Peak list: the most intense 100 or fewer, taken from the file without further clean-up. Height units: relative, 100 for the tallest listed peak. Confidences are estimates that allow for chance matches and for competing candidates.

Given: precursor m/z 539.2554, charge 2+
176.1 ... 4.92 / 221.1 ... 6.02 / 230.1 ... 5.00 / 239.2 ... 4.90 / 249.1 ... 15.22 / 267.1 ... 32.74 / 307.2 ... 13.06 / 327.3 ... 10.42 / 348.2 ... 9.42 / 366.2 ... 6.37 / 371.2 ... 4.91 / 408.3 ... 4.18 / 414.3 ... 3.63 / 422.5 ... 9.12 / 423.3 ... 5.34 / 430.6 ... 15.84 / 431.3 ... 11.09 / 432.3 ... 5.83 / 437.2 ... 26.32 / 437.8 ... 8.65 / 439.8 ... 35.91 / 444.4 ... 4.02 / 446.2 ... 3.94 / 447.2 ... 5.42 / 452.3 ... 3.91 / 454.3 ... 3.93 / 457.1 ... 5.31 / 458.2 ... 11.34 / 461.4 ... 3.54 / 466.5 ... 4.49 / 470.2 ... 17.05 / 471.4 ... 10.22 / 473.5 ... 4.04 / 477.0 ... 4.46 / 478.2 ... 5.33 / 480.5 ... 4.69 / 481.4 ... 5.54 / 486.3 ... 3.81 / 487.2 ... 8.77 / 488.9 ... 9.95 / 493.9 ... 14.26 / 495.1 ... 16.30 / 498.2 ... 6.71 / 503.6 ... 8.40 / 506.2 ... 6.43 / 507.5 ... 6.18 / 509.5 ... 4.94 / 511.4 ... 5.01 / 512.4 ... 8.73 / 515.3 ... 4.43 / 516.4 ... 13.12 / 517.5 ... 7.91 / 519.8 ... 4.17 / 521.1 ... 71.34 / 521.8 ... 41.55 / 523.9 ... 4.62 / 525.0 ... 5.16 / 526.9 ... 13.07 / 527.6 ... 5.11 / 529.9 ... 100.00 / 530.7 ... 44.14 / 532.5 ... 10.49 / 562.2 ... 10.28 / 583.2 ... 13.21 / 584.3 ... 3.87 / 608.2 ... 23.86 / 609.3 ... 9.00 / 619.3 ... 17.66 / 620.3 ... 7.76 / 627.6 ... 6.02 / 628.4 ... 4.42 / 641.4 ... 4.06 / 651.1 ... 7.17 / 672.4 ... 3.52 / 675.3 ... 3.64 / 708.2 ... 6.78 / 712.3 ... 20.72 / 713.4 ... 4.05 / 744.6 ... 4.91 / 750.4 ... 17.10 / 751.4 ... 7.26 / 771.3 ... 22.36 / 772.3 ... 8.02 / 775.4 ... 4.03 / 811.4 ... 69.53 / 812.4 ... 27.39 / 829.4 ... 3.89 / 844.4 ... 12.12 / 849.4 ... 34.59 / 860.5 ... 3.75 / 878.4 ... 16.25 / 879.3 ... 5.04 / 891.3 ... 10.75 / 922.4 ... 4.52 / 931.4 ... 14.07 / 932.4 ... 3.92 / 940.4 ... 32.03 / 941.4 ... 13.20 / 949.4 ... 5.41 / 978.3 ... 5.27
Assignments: y2 +C[Carbamidomethyl]K 307.2; y3 +Y 470.2; y4 +I 583.2; y5 +E 712.3; y6 +V 811.4; y7 +E 940.4; b2 +HE 267.1; b3 +V 366.2; b4 +E 495.1; b5 +I 608.2; b6 +Y 771.3; b7 +C[Carbamidomethyl] 931.4; y7-18 922.4; b2-18 249.1; a2 239.2; p-18(2+) 529.9; y4 13C 584.3; b5 13C 609.3; y5 13C 713.4; b6 13C 772.3; y6 13C 812.4; b7 13C 932.4; y7 13C 941.4
Putative peptide: HEVEIYC[Carbamidomethyl]K - 99%
Modified residues: carbamidomethylation on C7
Formula: C47H72N12O15S
Precursor error: +0.2 ppm
Cleavages seen: 7 of 7

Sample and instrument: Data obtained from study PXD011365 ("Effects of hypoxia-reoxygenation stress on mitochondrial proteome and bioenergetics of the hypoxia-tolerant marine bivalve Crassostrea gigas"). Organism: Magallana gigas. Sample details: material: gill mitochondria; extract: phosphoprotein-enriched mitochondrial proteins. The enzyme used for digestion was trypsin. Low-resolution MS/MS; allow 0.5 m/z on fragment masses.